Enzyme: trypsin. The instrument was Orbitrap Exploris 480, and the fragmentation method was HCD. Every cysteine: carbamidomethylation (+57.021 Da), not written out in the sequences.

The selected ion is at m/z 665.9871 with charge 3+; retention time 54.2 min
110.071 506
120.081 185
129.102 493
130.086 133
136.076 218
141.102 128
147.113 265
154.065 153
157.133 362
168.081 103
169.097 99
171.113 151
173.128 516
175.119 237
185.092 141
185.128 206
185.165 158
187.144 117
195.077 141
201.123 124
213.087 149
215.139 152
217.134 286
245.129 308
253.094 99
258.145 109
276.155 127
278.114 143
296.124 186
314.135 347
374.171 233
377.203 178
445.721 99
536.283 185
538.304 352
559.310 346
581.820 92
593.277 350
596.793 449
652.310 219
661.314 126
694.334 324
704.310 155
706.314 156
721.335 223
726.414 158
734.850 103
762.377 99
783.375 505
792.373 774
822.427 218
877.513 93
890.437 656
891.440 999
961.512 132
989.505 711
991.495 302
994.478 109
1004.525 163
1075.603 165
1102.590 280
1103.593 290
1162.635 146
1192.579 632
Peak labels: 175.119: y1 +R; 168.081: y2^2+ +C; 694.334: y5 +PVY; 822.427: y6 +K; 994.478: y8 +GD; 1192.579: y10 +PT; 596.793: y10^2+; 661.314: y11^2+ +Q[Deamidated]; 734.850: y12^2+ +F; 783.375: y13^2+ +P; 652.310: y11-H2O^2+; 213.087: b2-H2O; 314.135: b3-H2O; 374.171: internal-PFQ[Deamidated]; 120.081: imm. F; 136.076: imm. Y
Rank 1: ETTVPFQ[Deamidated]PTGDKPVYCR - 0.99
Molecular formula: C88H134N22O29S | Calculated monoisotopic mass: 1994.9408 Da | Precursor error: -0.7 ppm | Explained intensity: 25% | Source protein: Zinc-binding protein (GQ588_13545, A0A857DJQ1) | Taxon: Dehalobacter restrictus | Residues whose order the peaks leave open: E1-V4, P8-T9, G10-D11, P13-Y15